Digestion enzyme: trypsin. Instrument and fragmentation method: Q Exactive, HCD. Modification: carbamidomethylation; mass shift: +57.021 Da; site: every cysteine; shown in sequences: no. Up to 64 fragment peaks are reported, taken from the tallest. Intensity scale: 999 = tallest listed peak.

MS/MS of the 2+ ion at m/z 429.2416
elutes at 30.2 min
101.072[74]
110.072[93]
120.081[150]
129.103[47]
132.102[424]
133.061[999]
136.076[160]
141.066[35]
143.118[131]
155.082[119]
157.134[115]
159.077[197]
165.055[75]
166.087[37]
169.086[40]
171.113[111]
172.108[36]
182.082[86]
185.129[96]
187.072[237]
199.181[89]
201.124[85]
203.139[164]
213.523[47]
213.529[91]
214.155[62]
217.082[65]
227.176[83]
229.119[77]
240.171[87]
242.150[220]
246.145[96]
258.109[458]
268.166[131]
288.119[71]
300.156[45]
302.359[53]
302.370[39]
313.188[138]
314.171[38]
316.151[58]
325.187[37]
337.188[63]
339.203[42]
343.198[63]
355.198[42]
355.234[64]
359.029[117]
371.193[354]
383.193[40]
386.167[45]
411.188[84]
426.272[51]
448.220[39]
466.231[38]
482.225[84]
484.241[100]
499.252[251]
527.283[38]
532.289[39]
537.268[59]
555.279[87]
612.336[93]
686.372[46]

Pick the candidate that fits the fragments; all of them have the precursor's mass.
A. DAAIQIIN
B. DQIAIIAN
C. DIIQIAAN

Candidate A: DAAIQIIN.

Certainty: 99%
Annotation:
  101.072 immonium Q
  133.061 y1
  159.077 a2
  187.072 b2
  229.119 y2-NH3
  246.145 y2
  258.109 b3
  313.188 int AIQ
  343.198 a4
  355.234 int IQI
  371.193 b4
  426.272 int AIQI
  482.225 b5-NH3
  499.252 b5
  612.336 b6